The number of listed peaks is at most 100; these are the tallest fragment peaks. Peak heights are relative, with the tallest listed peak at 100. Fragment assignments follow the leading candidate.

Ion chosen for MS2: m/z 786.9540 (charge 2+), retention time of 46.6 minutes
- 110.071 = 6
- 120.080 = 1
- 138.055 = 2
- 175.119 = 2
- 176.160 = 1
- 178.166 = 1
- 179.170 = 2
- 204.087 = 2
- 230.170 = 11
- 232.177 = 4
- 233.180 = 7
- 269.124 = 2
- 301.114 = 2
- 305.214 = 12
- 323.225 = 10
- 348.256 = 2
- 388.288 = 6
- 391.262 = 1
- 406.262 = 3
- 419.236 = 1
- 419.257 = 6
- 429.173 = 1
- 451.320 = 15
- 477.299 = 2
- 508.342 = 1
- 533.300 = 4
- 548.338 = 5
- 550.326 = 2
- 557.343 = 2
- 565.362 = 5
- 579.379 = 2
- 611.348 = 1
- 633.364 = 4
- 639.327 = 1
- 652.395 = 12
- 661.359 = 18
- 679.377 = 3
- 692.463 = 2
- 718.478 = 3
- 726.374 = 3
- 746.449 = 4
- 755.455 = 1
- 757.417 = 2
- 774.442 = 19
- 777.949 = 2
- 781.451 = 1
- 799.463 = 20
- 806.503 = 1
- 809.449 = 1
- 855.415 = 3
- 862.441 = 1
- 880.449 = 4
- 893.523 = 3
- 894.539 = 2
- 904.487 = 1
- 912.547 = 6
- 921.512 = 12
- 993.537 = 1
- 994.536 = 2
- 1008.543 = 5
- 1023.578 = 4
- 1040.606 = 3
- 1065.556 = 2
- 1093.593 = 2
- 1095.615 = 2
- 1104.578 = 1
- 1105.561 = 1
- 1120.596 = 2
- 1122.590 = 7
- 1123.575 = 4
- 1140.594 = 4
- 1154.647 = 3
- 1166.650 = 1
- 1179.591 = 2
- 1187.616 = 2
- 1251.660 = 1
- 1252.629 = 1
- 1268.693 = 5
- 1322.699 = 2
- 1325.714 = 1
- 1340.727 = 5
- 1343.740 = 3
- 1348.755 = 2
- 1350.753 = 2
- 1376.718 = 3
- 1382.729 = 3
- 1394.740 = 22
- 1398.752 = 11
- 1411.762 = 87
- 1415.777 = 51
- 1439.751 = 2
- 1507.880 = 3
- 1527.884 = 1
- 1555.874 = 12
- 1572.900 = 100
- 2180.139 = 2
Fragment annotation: y1 = 451.320 | y2 = 565.362 | y3 = 652.395 | y4 = 799.463 | y5 = 912.547 | y6 = 1040.606 | y7 = 1154.647 | b1 = 419.257 | b2 = 533.300 | b3 = 661.359 | b4 = 774.442 | b5 = 921.512 | b6 = 1008.543 | b7 = 1122.590 | y2-NH3 = 548.338 | y4-H2O = 781.451 | y5-H2O = 894.539 | y6-NH3 = 1023.578 | b4-NH3 = 757.417 | b5-NH3 = 904.487 | b7-H2O = 1104.578 | b7-NH3 = 1105.561 | a1 = 391.262 | a3 = 633.364 | a4 = 746.449 | precursor-H2O++ = 777.949 | precursor = 1572.900 | imm F = 120.080 | whole tag = 305.214
Candidates:
- (+304.21)-NNQIFSNK(+304.21) (prob. 99%)
PTMs: a TMTpro tag on the N-terminus and a TMTpro tag on K8
Molecular formula: C57[13C]14H115N15[15N]4O20
Calculated monoisotopic mass: 1571.8917 Da
Precursor error: +1.1 ppm
From protein: F-box protein 10 (Fbxo10, A0ABK0LMG6)
Residues: 575-582
Species: Rattus norvegicus
Measured neutral mass: 1571.893 Da
Stretches of unproven order: none

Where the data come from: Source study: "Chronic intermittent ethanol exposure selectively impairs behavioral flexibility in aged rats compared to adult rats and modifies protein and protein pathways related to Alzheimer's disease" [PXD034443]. Derived from Rattus norvegicus. Experimental condition: material: hippocampus; time: aged (70 weeks old at start); tmt mix: ethanol gavage and water gavage rats; fraction: 10. Proteins were proteolysed with trypsin. Acquisition was done on Q Exactive HF.